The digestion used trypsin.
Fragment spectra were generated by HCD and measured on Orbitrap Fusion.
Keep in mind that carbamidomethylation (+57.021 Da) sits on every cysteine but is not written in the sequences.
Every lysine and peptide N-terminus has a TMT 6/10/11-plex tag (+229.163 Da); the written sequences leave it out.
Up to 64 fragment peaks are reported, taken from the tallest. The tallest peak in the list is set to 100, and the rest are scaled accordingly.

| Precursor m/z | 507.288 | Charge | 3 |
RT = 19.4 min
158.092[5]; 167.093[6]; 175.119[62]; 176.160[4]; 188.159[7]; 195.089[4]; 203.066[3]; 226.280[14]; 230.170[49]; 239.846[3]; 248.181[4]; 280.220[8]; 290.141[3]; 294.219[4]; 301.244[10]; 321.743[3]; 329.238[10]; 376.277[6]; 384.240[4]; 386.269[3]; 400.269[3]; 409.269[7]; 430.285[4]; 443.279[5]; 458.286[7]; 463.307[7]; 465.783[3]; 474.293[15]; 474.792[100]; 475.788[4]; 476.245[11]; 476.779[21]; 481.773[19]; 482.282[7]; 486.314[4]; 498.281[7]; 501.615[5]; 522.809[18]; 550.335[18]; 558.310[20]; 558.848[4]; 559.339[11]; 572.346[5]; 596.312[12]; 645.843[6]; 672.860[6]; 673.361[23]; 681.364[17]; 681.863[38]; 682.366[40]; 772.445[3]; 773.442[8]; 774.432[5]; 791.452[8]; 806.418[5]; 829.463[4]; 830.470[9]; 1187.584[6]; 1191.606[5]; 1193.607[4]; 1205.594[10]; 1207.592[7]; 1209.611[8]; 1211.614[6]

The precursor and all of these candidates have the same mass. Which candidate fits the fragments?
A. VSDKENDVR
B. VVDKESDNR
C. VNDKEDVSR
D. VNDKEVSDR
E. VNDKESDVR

VNDKEVSDR, choice D. Matched b and y fragment ions: 5 for A, 6 for B, 11 for C, 13 for D and 11 for E.

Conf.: 99%
Peaks accounted for:
m/z 158.09: y1-NH3
m/z 175.12: y1
m/z 230.17: intact tag
m/z 290.14: y2
m/z 301.24: a1
m/z 329.24: b1
m/z 443.28: b2
m/z 458.29: b4++
m/z 476.25: y4
m/z 481.77: y6++
m/z 501.62: precursor-NH3+++
m/z 522.81: b5++
m/z 558.31: b3
m/z 572.35: b6++
m/z 596.31: y8++
m/z 673.36: b8++
m/z 1191.61: y8